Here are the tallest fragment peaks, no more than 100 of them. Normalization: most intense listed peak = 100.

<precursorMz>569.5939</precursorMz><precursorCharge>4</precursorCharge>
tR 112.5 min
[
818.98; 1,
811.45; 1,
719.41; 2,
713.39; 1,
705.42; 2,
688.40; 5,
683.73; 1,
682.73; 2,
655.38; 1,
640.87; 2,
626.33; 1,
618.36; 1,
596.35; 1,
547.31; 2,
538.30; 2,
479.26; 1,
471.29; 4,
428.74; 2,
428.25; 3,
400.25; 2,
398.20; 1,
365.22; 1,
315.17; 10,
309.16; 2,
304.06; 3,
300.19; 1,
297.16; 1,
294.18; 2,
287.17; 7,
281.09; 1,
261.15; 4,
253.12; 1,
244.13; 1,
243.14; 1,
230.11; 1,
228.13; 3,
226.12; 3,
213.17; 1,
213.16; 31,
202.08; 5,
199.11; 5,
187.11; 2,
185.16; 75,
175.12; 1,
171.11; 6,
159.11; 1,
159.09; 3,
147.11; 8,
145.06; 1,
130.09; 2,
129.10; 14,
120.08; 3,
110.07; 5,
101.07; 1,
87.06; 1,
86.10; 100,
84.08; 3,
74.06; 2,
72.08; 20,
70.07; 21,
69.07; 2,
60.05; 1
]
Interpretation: IVSGGLINLKPLLTHTFPLNK (secure)
Elemental formula: C107H179N27O27; Explained intensity: 86%; Bond coverage: 10 of 20; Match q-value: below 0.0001; Protein: L-arabinitol 4-dehydrogenase (CNAG_01949, J9VZN8); Order not shown by the fragments: I1-V2, G4-K10, P11-L13, P18-L19
Explained peaks: 86.10 -> imm(L/I), 185.16 -> a2, 213.16 -> b2, 70.07 -> imm(P), 72.08 -> imm(V), 129.10 -> y1-H2O, 315.17 -> int(SGGL), 147.11 -> y1, 171.11 -> int(GL), 688.40 -> y19(3+), 110.07 -> imm(H), 202.08 -> int(SGG), 471.29 -> y4, 261.15 -> y2, 228.13 -> int(IN), 84.08 -> imm(K-NH3), 120.08 -> imm(F), 428.74 -> y7(2+), 719.41 -> y6, 130.09 -> y1-NH3, 187.11 -> int(VS), 74.06 -> y1(2+), 640.87 -> y11(2+), 300.19 -> b3, 618.36 -> y5, 87.06 -> imm(N), 244.13 -> y2-NH3, 479.26 -> y8(2+), 60.05 -> imm(S), 145.06 -> int(SG), 243.14 -> y2-H2O, 159.11 -> int(VS-CO)

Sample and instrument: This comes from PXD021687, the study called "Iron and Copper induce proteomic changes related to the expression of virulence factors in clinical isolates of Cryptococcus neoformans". Species: Cryptococcus neoformans VNI. The enzyme used for digestion was trypsin. Instrument | Q Exactive HF.